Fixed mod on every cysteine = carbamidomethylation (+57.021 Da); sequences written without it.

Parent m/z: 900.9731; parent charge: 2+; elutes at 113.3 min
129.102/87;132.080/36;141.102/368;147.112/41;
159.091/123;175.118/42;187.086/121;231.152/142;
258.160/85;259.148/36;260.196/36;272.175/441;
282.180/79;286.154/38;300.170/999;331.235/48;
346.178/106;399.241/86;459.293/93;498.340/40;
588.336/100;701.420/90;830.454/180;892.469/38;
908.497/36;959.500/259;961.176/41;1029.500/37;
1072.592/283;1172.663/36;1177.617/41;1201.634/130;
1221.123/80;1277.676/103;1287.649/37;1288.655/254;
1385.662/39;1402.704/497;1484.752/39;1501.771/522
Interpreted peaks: {"147.11": "y1 +K", "260.20": "y2 +L", "331.24": "y3 +A", "459.29": "y4 +Q", "588.34": "y5 +E", "701.42": "y6 +I", "830.45": "y7 +E", "959.50": "y8 +E", "1072.59": "y9 +L", "1201.63": "y10 +E", "1288.66": "y11 +S", "1402.70": "y12 +N", "1501.77": "y13 +V", "300.17": "b2 +IW", "399.24": "b3 +V", "129.10": "y1-H2O", "1385.66": "y12-NH3", "1484.75": "y13-NH3", "272.18": "a2", "892.47": "precursor-NH3++", "258.16": "int WV-CO", "286.15": "int WV", "159.09": "imm(W)"}
Peptide: IWVNSELEEIEQALK
Match confidence: confident, 99%
Molecular formula: C81H129N19O27
Monoisotopic mass: 1799.9305 Da
Share of listed intensity explained: 77%
Bonds covered: 13 of 14
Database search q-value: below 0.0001
Source protein: Ribosomal RNA small subunit methyltransferase H (rsmH, P60391)
Organism: Escherichia coli
Precursor neutral mass: 1799.932 Da
Order taken from the database: I1-W2

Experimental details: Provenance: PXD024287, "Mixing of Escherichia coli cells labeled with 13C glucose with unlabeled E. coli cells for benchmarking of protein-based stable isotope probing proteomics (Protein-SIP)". Species of origin: Escherichia coli. Benchmark for protein-based stable isotope probing (Protein-SIP) algorithms. Escherichia coli was grown to near-complete labeling on M9 glucose in which 1% or 10% of the glucose was single-carbon (13C2) or fully labeled (13C1-6) 13C glucose, in triplicate cultures. Labeled cells were then mixed with unlabeled cells at fixed ratios (50% to 99% unlabeled) to test quantification of partial labeling. Recorded for this sample: strain: K-12; material: cell pellet; medium: M9 minimal medium with glucose. The proteins were cleaved with trypsin. Instrument = Q Exactive Plus; fragmentation = HCD.